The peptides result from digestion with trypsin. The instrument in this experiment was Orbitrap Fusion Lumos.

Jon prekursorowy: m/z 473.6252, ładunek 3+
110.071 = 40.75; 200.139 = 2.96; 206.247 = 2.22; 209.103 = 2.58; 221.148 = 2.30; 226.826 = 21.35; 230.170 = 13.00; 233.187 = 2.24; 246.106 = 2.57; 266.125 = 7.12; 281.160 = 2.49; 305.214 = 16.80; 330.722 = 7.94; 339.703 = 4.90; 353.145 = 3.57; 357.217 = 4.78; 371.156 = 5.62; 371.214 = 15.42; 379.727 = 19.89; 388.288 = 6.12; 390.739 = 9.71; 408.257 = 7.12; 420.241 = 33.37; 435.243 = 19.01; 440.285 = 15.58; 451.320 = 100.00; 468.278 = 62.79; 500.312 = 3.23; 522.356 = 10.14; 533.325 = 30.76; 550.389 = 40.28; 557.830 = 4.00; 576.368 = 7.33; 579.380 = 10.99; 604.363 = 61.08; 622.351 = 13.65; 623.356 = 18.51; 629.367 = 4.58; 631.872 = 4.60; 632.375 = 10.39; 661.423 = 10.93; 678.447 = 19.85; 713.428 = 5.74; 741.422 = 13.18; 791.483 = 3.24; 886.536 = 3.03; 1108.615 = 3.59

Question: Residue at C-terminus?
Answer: Lysine (K)

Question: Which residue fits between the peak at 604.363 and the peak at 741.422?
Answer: The residue mass of histidine (H) is 137.059, which matches the gap of 137.059.

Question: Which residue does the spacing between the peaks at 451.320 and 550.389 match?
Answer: The step is 99.069; valine (V) has residue mass 99.068 and matches it.

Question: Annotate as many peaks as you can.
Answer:
- 451.320: y1
- 604.363: b3
- 110.071: imm H
- 550.389: y2
- 420.241: b1
- 533.325: b2
- 678.447: y3
- 435.243: b5^2+
- 305.214: whole tag
- 371.214: b4^2+
- 741.422: b4
- 661.423: y3-17
- 576.368: a3
- 408.257: y4^2+
- 266.125: internal HQ
- 713.428: a4
- 500.312: y6^2+
- 886.536: y5
- 209.103: internal AH

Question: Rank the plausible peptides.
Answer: [TMTpro]-N[Deamidated]IAHQVK[TMTpro] [firm]

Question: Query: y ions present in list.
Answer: y1, y2, y3, y4, y5 and y6.

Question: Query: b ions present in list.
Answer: b1, b2, b3, b4 and b5.

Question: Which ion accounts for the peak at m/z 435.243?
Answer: The peak at m/z 435.243 is the ion b5^2+, which here means the first 5 residues (NIAHQ), charge 2+.